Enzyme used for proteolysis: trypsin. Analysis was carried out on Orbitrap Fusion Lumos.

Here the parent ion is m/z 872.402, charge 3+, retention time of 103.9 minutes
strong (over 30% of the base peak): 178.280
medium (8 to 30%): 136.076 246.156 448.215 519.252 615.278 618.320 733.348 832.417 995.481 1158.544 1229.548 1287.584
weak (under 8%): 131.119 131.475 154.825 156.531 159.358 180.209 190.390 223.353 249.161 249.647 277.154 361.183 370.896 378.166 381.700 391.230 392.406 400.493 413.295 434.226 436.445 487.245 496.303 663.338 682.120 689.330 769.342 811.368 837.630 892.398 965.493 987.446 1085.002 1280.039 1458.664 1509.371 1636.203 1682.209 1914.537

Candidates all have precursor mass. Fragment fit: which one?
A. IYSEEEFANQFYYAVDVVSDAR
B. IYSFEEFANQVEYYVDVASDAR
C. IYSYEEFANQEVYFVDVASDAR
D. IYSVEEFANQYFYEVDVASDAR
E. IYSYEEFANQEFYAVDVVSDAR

(B)

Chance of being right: 99%
Marked peaks:
136.076 → imm(Y)
246.156 → y2
249.161 → a2
277.154 → b2
361.183 → y3
378.166 → internal YVD
448.215 → y4
519.252 → y5
618.320 → y6
733.348 → y7
769.342 → b6
832.417 → y8
987.446 → b8
995.481 → y9
1158.544 → y10
1229.548 → b10
1287.584 → y11